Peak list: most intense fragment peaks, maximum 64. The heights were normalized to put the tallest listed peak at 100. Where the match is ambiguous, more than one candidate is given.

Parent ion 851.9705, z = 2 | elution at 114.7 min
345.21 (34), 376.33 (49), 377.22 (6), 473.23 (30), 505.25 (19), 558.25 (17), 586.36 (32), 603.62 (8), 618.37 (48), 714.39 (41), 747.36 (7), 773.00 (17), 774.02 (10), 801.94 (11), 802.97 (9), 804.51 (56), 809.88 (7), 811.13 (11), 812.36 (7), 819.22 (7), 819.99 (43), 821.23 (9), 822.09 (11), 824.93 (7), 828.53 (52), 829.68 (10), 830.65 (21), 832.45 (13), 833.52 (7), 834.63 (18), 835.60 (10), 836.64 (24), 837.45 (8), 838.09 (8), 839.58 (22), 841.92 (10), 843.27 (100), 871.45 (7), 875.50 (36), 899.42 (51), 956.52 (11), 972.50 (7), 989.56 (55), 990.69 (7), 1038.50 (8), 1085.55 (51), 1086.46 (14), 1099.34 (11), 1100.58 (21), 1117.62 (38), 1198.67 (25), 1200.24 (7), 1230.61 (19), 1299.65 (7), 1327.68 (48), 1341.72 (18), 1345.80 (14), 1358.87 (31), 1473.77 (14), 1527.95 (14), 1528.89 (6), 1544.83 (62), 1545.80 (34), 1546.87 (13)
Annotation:
376.33: y1 +K[TMT6plex]
505.25: y2 +E
618.37: y3 +L
747.36: y4 +E
804.51: y5 +G
875.50: y6 +A
989.56: y7 +N
1117.62: y8 +Q
1230.61: y9 +L
1358.87: y10 +Q
345.21: b1 +[TMT6plex]-D
473.23: b2 +Q
586.36: b3 +L
714.39: b4 +Q
828.53: b5 +N
899.42: b6 +A
956.52: b7 +G
1085.55: b8 +E
1198.67: b9 +L
1327.68: b10 +E
972.50: y7-NH3
1100.58: y8-NH3
1341.72: y10-NH3
558.25: a3
871.45: a6
1299.65: a10
843.27: parent-H2O 2+
377.22: y1 iso1
829.68: b5 iso1
990.69: y7 iso1
1086.46: b8 iso1
Rank 1: [TMT6plex]-DQLQNAGELEK[TMT6plex] [0.99]
Modified residues: a TMT 6/10/11-plex tag on the N-terminus and a TMT 6/10/11-plex tag on K11
Molecular formula: C67[13C]8H125N17[15N]2O25
Calculated mass: 1701.9303 Da
Explained intensity: 66%
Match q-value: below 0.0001
Observed mass: 1701.926 Da
Stretches of unproven order: none

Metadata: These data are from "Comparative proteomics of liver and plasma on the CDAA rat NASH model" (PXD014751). Sample species: Rattus norvegicus. Sample conditions: strain: Han Wistar (RjHan:WI); time: 12 weeks on diet; diet: CDAA and CSAA animals mixed in one TMT plex. Peptides were generated by digestion with trypsin. Fragmentation: CID; instrument: Orbitrap Fusion Lumos. Low-resolution MS/MS; allow 0.5 m/z on fragment masses.